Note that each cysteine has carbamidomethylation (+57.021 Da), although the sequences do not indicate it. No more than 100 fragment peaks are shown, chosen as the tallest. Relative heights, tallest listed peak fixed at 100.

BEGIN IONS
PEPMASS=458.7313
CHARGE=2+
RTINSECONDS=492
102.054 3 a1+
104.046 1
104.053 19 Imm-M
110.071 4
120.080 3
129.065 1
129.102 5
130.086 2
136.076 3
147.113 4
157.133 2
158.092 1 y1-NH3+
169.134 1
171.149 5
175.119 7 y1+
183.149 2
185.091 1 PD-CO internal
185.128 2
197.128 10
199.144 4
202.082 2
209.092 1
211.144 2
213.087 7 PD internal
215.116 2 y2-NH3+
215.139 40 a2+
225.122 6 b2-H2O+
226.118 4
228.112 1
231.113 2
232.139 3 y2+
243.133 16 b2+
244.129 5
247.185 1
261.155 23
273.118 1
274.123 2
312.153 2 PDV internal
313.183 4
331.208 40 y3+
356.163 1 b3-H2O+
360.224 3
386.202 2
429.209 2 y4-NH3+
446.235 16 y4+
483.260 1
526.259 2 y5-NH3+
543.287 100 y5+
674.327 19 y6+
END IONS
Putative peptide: ELMPDVGR [99%]
Chemical formula: C38H65N11O13S
Calculated mass: 915.4484 Da
Precursor error: -0.4 ppm
Share of listed intensity explained: 74%
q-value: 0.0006
Residues the ladder does not order: E1-L2

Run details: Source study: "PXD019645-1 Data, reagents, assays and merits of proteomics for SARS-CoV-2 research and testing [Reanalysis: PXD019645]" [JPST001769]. Digestion was done with trypsin. Instrument: Orbitrap Fusion Lumos.